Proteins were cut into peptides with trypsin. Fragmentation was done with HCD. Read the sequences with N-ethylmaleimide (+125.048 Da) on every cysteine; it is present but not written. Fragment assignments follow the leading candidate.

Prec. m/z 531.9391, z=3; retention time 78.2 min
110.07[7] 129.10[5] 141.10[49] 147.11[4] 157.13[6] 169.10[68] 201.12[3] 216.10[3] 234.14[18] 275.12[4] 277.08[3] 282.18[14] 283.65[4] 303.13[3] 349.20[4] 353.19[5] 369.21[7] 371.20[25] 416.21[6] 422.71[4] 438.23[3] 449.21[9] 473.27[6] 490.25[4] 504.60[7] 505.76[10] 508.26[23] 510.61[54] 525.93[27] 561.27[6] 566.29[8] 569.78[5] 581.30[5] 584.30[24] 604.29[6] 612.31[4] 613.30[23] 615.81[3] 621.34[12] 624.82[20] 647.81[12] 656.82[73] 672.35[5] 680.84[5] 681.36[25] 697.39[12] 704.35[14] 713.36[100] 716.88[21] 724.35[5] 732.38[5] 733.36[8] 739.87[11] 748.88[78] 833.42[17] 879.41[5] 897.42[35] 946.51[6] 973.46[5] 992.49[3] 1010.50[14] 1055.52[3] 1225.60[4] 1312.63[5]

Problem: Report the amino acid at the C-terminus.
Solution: K = lysine.

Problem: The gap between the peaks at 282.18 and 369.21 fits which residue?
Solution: Measured gap 87.03 versus residue mass 87.03: a match to serine (S).

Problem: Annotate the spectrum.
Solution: y12++ at 713.36, y13++ at 748.88, y11++ at 656.82, b2 at 169.10, precursor-CH4SO+++ at 510.61, a2 at 141.10, y7 at 897.42, precursor-H2O+++ at 525.93, y12-CH4SO++ at 681.36, y3 at 371.20, b6 at 584.30, y4 at 508.26, y10++ at 613.30, y13-CH4SO++ at 716.88, y11-CH4SO++ at 624.82, y2 at 234.14, y7-CH4SO at 833.42, y8 at 1010.50, b3 at 282.18, y12-H2O++ at 704.35, y11-H2O++ at 647.81, b7 at 697.39, y5 at 621.34, y13-H2O++ at 739.87, y8++ at 505.76, y7++ at 449.21, y6-NH3 at 733.36, b6-H2O at 566.29, imm(H) at 110.07, b4 at 369.21, y8-CH4SO at 946.51, y10-H2O++ at 604.29, internal ISSQ at 416.21, y9-NH3++ at 561.27, b9 at 973.46, y3-H2O at 353.19, y1-H2O at 129.10, b12++ at 680.84, y9++ at 569.78, y6-H2O at 732.38, y10-CH4SO++ at 581.30, y11 at 1312.63, y7-H2O at 879.41, b13++ at 724.35, y1 at 147.11, internal HH at 275.12, b11++ at 612.31, y10 at 1225.60, y4-H2O at 490.25, internal SSQ at 303.13, b5-H2O at 438.23, internal IS at 201.12, y8-H2O at 992.49, internal SQ at 216.10, internal M[+15.9949]E at 277.08

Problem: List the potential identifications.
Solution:
#1 PAISSQIM[+15.9949]ELHHSK (prob. 99%)

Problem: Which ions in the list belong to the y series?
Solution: y1, y2, y3, y4, y5, y7, y8, y9, y10, y11, y12 and y13.

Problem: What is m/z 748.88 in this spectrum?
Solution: The signal at m/z 748.88 is annotated y13++: the last 13 residues (AISSQIMELHHSK), charge 2+.

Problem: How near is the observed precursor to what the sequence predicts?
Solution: Since the calculated m/z is 531.9400, the error works out to -1.6 ppm.